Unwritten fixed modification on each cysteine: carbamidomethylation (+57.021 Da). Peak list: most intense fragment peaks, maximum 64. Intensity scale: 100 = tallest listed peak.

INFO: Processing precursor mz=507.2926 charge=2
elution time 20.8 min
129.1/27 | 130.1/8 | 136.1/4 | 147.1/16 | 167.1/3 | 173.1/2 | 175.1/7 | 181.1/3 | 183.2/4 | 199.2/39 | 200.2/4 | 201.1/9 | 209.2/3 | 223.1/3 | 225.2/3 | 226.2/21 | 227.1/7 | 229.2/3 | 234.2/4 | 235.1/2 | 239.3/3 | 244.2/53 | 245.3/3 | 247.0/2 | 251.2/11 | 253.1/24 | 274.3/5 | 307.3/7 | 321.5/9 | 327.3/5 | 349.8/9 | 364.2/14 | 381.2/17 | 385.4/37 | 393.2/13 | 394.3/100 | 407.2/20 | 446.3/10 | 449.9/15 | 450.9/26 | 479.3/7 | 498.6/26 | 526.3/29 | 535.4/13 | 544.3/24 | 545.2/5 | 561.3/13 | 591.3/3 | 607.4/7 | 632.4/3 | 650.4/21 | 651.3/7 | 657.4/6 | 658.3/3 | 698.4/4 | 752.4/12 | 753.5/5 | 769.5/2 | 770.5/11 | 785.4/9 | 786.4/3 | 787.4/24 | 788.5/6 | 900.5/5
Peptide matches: {"LLHDKYPK": "firm"}
Precursor mass error: +0.1 ppm; Matched intensity: 63%; Backbone bonds with an ion: 7 of 7; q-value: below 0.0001
Interpreted peaks:
y1: 147.1
y2: 244.2
y3: 407.2
y4: 535.4
y5: 650.4
y6: 787.4
y6++: 394.3
y7: 900.5
y7++: 450.9
b3: 364.2
b4: 479.3
b5: 607.4
b6: 770.5
y1-H2O: 129.1
y2-H2O: 226.2
y5-H2O: 632.4
y6-H2O: 769.5
y6-H2O++: 385.4
b2-H2O: 209.2
b6-H2O: 752.4
a2: 199.2
parent-H2O++: 498.6
imm Y: 136.1
y5 iso1: 651.3
y6 iso1: 788.5

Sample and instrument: The analysed material came from Mycolicibacterium smegmatis. Conditions of this sample: material: whole cells; medium: Middlebrook 7H9; time: mid-exponential phase (OD600 0.8); genotype: wild type. The sample was digested using trypsin. Run on Orbitrap Fusion. The fragment scans are low resolution (about ±0.5 m/z).